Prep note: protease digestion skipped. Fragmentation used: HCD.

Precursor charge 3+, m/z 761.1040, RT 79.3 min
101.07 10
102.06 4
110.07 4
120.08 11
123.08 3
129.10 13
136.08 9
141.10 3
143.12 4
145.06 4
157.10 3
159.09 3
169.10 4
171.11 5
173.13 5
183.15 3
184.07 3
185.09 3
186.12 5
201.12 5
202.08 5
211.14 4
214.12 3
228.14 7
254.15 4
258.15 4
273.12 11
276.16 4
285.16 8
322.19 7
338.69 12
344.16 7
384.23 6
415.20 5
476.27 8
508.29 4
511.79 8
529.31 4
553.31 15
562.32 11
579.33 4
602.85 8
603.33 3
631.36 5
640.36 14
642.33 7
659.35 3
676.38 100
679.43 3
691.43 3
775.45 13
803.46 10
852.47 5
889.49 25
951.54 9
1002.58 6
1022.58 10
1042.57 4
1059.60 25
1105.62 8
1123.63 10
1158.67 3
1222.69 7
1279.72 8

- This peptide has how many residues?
  Number of residues: 23.

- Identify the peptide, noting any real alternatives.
  SGQAAARPLVATVGLNVPASVRF
Confidence: 0.99
Lower-ranked matches: nothing close

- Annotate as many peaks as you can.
  * 101.07 = imm. Q
* 120.08 = imm. F
* 129.10 = int(VG-CO)
* 141.10 = int(PA-CO)
* 143.12 = int(VA-CO)
* 145.06 = b2
* 157.10 = int(VG)
* 169.10 = int(PA)
* 171.11 = int(VA)
* 173.13 = int(TV-CO)
* 183.15 = int(PL-CO)
* 186.12 = int(NV-CO)
* 201.12 = int(TV)
* 211.14 = int(PL)
* 214.12 = int(NV)
* 228.14 = int(LN)
* 258.15 = int(TVG)
* 273.12 = b3
* 285.16 = int(GLN)
* 322.19 = y2
* 338.69 = y6²⁺
* 344.16 = b4
* 384.23 = int(VGLN)
* 415.20 = b5
* 476.27 = b10²⁺
* 508.29 = y4
* 511.79 = b11²⁺
* 553.31 = b12-H2O²⁺
* 562.32 = b12²⁺
* 579.33 = y5
* 602.85 = b13-H2O²⁺
* 631.36 = b14-H2O²⁺
* 640.36 = b14²⁺
* 642.33 = b7
* 659.35 = y6-NH3
* 676.38 = y6
* 775.45 = y7
* 803.46 = b17²⁺
* 852.47 = b9
* 889.49 = y8
* 951.54 = b10
* 1002.58 = y9
* 1022.58 = b11
* 1042.57 = y10-NH3
* 1059.60 = y10
* 1105.62 = b12-H2O
* 1123.63 = b12
* 1158.67 = y11
* 1222.69 = b13
* 1279.72 = b14

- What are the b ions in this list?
  b2, b3, b4, b5, b7, b9, b10, b11, b12, b13, b14 and b17.

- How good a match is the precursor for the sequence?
  By calculation the m/z is 761.0974, which means an error of +8.7 ppm.

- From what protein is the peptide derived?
  Cytochrome b-c1 complex subunit Rieske, mitochondrial (Uqcrfs1, Q9CR68), residues 56 to 78.

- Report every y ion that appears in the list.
  y2, y4, y5, y6, y7, y8, y9, y10 and y11.